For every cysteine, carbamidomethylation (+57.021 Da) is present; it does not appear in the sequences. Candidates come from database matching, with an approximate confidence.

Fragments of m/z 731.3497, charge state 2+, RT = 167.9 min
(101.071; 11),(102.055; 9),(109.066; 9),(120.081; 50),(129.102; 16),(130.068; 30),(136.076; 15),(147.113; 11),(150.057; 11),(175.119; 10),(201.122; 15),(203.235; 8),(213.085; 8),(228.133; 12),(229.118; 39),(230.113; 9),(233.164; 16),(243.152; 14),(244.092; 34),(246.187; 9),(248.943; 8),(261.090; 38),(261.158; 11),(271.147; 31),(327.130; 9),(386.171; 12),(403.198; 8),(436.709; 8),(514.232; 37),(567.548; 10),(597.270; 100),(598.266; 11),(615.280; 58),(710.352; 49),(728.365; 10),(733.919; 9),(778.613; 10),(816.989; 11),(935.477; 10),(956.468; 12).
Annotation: Q immonium (101.071) | E immonium (102.055) | a1 (130.068) | y1 (150.057) | internal-LD-CO (201.122) | internal-LN (228.133) | internal-LD (229.118) | internal-QT (230.113) | a2 (243.152) | internal-DQ (244.092) | y2-H2O (261.090) | b2 (271.147) | b3 (386.171) | b4 (514.232) | b5-H2O (597.270) | b5 (615.280) | b6-H2O (710.352) | b6 (728.365) | b8 (956.468)
Sequence: (+26.02)-MLDQTLLDLNEM (prob. 90%)
Calculated mass: 1460.6891 Da
Precursor error: -2.9 ppm
Bond coverage: 7 of 11
Measured neutral mass: 1460.685 Da
Order taken from the database: M1-L2, L7-D8, L9-E11

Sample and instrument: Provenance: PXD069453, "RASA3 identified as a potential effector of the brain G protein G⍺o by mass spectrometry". Sample species: Mus musculus. Sample details: material: whole brain lysate immunoprecipitate; treatment: control IgG IP; extract: gel plug in-gel tryptic digest. Proteins were digested with trypsin. These are HCD spectra acquired on Q Exactive Plus.